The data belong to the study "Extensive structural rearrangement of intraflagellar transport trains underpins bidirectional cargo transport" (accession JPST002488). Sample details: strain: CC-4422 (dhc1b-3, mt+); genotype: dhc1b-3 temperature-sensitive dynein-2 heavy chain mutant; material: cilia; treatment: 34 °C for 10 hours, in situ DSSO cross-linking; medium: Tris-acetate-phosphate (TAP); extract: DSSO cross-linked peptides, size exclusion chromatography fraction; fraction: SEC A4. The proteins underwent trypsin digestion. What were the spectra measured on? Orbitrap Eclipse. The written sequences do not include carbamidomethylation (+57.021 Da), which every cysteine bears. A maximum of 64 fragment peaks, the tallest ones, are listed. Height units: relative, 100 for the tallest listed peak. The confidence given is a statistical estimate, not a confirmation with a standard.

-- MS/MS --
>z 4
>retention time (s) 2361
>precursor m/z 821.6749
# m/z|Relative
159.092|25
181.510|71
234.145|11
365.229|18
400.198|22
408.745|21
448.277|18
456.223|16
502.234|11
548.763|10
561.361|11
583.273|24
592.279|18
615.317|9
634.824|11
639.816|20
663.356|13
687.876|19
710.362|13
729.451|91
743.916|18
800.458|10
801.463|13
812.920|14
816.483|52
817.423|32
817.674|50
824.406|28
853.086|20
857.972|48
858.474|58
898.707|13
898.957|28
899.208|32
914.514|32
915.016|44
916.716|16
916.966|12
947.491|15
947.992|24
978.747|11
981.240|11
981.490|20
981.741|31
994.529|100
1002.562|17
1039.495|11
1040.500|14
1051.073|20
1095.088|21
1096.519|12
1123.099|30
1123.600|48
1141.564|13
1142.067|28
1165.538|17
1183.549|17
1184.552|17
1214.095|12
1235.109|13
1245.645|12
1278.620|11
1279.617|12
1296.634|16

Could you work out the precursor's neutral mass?
M = (m/z − 1.00728) × 4 = 3282.670 Da.

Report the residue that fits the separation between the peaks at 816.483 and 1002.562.
Delta = 186.079; match: tryptophan (W) (residue mass 186.079).

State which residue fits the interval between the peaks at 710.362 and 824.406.
The residue mass of asparagine (N) is 114.043, which matches the gap of 114.044.

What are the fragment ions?
ion	m/z
immonium W	159.092
y2	234.145
y7(2+)	365.229
b3	400.198
y8(2+)	408.745
y4	448.277
b8(2+)	456.223
internal ICLD	502.234
b10(2+)	548.763
y5	561.361
b11-H2O(2+)	583.273
b11(2+)	592.279
b12-H2O(2+)	639.816
y17(3+)	663.356
b6	710.362
y7	729.451
y13(2+)	743.916
y14(2+)	800.458
y8	816.483
precursor-NH3(4+)	817.423
precursor-NH3(4+) 13C	817.674
b7	824.406
y15(2+)	857.972
y15(2+) 13C	858.474
y16(2+)	914.514
y16(2+) 13C	915.016
y17(2+)	994.529
y9	1002.562
b9	1039.495
b9 13C	1040.500
y18(2+)	1051.073
b10	1096.519
y20(2+)	1123.099
y20(2+) 13C	1123.600
b20(2+)	1141.564
b20(2+) 13C	1142.067
b11-H2O	1165.538
b11	1183.549
b11 13C	1184.552
y11	1245.645
b12-H2O	1278.620
b12-NH3	1279.617
b12	1296.634

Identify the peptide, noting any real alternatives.
* VYHPNVNSQGSICLDILKDQWSPALTISK [99%]